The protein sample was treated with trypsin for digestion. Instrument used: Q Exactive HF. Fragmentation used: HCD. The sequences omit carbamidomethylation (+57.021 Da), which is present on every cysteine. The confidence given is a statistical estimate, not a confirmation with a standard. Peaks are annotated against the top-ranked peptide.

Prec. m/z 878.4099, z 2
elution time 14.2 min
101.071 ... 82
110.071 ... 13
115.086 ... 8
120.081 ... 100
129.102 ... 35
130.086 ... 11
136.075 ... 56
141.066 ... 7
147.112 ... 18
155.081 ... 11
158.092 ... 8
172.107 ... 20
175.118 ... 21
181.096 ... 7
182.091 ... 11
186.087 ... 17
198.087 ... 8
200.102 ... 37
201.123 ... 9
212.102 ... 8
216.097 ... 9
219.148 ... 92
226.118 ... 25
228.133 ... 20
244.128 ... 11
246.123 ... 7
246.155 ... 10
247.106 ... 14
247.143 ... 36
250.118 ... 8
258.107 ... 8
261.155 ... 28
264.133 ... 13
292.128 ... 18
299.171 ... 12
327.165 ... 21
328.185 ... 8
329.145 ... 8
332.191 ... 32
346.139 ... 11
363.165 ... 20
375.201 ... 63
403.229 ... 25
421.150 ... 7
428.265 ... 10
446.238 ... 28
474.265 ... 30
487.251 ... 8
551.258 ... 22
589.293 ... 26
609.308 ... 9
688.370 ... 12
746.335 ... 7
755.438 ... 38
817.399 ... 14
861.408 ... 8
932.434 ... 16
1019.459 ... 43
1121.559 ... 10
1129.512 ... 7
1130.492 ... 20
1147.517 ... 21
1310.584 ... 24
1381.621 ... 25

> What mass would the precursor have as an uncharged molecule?
It is 1754.805 Da, since (m/z − 1.00728) × 2 gives that value.

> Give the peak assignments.
147.112 -> y1 +K | 261.155 -> y2 +N | 332.191 -> y3 +A | 403.229 -> y4 +A | 474.265 -> y5 +A | 589.293 -> y6 +D | 817.399 -> y8 +EV | 932.434 -> y9 +D | 1019.459 -> y10 +S | 1147.517 -> y11 +Q | 1310.584 -> y12 +Y | 1381.621 -> y13 +A | 247.143 -> b2 +FV | 375.201 -> b3 +Q | 446.238 -> b4 +A | 129.102 -> y1-H2O | 130.086 -> y1-NH3 | 244.128 -> y2-NH3 | 1129.512 -> y11-H2O | 1130.492 -> y11-NH3 | 746.335 -> y14-H2O^2 | 219.148 -> a2 | 158.092 -> AN-CO internal | 172.107 -> QA-CO internal | 186.087 -> AN internal | 198.087 -> QS-H2O internal | 200.102 -> QA internal | 216.097 -> QS internal | 228.133 -> VQ internal | 258.107 -> DAA internal | 264.133 -> YQ-CO internal | 292.128 -> YQ internal | 299.171 -> VQA internal | 329.145 -> DAAA internal | 363.165 -> QAY internal | 101.071 -> immonium Q | 120.081 -> immonium F | 136.075 -> immonium Y

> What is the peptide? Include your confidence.
FVQAYQSDEVDAAANK (0.99)

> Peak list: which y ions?
y1, y2, y3, y4, y5, y6, y8, y9, y10, y11, y12 and y13.